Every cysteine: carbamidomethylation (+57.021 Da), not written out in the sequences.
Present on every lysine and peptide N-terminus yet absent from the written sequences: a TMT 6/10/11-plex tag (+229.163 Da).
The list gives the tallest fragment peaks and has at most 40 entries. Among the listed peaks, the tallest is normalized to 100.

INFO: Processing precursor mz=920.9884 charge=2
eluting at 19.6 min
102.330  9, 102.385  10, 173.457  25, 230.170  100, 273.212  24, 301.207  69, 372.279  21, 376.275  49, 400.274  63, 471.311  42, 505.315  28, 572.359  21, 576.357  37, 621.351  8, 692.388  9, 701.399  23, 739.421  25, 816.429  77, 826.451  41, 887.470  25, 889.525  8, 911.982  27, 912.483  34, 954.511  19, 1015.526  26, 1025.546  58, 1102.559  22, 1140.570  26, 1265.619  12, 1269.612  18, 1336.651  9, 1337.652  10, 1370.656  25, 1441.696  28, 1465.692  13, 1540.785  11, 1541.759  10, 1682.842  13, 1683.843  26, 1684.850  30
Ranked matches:
1. AVATEDAQSYAEK: 99%
Chemical formula: C74[13C]8H131N17[15N]2O28; Monoisotopic mass: 1839.9620 Da; Backbone bonds with an ion: 12 of 12; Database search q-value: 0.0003; Precursor neutral mass: 1839.962 Da
Fragment assignments: {"230.170": "tag ion", "816.429": "b6", "301.207": "b1", "400.274": "b2", "1025.546": "y7", "376.275": "y1", "471.311": "b3", "826.451": "y5", "576.357": "y3", "912.483": "p-NH3^2", "1441.696": "y11", "505.315": "y2", "911.982": "p-H2O^2", "1140.570": "y8", "1015.526": "b8", "739.421": "y4", "887.470": "b7", "1370.656": "y10", "273.212": "a1", "701.399": "b5", "1102.559": "b9", "572.359": "b4", "372.279": "a2", "954.511": "y6", "1269.612": "y9", "1465.692": "b12", "1265.619": "b10", "1337.652": "b11+i", "1336.651": "b11"}

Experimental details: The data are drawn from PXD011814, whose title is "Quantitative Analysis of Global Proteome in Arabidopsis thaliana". The biological source of the sample is Arabidopsis thaliana. The sample: material: seedling. The protein sample was treated with trypsin for digestion. Mass spectrometer Q Exactive, fragmentation HCD.